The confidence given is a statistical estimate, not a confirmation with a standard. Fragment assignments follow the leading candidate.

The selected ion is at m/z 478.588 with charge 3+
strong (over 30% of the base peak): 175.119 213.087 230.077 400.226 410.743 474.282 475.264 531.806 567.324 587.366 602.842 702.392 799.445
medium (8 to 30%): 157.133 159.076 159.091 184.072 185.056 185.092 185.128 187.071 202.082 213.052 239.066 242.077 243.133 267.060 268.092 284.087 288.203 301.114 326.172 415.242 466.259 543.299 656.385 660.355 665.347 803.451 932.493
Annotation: 175.119 = y1; 410.743 = y6++; 475.264 = y7++; 531.806 = y8++; 567.324 = y9++; 602.842 = y10++; 660.355 = y11++; 230.077 = b2; 301.114 = b3; 415.242 = y3-NH3; 543.299 = y4-NH3; 656.385 = y5-NH3; 803.451 = y6-NH3; 932.493 = y7-NH3; 466.259 = y7-H2O++; 213.052 = b2-NH3; 284.087 = b3-NH3; 202.082 = a2; 157.133 = int(AL-CO); 185.128 = int(AL); 187.071 = int(DA); 243.133 = int(LE)
Hits:
#1 NDAALEFLQTRR (confident)
Modifications: none
Formula: C61H100N20O20
Explained intensity: 55%
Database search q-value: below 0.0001
Order not fixed by the main ion series: F7-R11
Probable co-eluting peptide: SAPDIWLR (2+, m/z 479.26): 159.076 = b2; 288.203 = y2; 474.282 = y3; 587.366 = y4; 702.392 = y5; 799.445 = y6

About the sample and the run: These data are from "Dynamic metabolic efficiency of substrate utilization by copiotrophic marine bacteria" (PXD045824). The study covers Alteromonas macleodii and Ruegeria pomeroyi DSS-3. Sample details: strain: DSS-3; material: cells; medium: acetate. Enzyme used for proteolysis: trypsin. The instrument used was Orbitrap Fusion.